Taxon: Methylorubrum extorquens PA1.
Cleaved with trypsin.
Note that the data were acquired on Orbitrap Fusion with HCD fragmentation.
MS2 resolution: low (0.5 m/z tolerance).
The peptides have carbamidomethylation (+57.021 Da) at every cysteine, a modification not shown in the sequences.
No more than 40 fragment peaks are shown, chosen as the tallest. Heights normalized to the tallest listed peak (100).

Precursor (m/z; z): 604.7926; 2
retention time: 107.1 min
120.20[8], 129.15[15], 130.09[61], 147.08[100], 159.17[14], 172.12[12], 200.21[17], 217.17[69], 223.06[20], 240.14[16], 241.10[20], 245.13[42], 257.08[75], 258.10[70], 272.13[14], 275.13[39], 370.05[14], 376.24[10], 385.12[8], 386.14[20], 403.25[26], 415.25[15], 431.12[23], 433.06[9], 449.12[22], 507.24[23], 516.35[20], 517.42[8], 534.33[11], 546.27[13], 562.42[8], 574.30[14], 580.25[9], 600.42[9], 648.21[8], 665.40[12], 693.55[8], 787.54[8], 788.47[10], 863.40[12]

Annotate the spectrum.
120.20 = Imm-F | 130.09 = y1-NH3+ | 147.08 = y1+ | 159.17 = Imm-W | 217.17 = a2+ | 245.13 = b2+ | 257.08 = y2-H2O+ | 275.13 = y2+ | 385.12 = y4-H2O+ | 386.14 = y4-NH3+ | 403.25 = y4+ | 507.24 = b4+ | 516.35 = y5+ | 517.42 = y5+ M+1 | 788.47 = b6-H2O+ | 863.40 = b7+

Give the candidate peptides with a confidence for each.
MLFDWLGAQQ 99%

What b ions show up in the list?
b2, b4 and b7.